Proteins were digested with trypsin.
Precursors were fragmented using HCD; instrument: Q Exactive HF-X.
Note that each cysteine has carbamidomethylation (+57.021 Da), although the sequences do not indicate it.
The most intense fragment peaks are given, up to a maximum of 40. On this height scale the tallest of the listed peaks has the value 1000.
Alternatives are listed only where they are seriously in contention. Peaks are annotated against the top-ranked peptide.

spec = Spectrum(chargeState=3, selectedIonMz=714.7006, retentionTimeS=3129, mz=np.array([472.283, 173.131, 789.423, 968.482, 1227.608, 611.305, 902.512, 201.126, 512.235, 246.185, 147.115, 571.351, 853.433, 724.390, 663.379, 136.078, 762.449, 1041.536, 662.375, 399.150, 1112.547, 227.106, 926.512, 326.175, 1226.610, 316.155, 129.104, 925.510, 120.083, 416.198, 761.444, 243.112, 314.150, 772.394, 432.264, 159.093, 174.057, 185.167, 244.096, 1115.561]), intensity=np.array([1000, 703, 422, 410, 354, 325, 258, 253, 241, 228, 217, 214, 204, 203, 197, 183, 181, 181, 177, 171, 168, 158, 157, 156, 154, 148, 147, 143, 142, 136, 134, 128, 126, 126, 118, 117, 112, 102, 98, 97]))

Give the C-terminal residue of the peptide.
It is lysine (K).

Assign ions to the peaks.
mz,ion
129.104,y1-H2O
147.115,y1
159.093,W immonium
227.106,int. PE
244.096,int. DQ
246.185,y2
326.175,int. VPE
399.150,b3
472.283,y4
512.235,b4
571.351,y5
611.305,b5
724.390,b6
772.394,y6-NH3
789.423,y6
853.433,b7
902.512,y7

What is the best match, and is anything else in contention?
TCHIVLEGSDQLW(diox)VPEVK (0.90)

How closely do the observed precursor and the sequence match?
The calculated value is m/z 714.6894, and the resulting error is +15.7 ppm.

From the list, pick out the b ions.
b3, b4, b5, b6 and b7.

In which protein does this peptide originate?
2,3-bisphosphoglycerate-dependent phosphoglycerate mutase (gpmA, A0AAW9K2P9, Carnobacterium maltaromaticum), residues 63 to 80.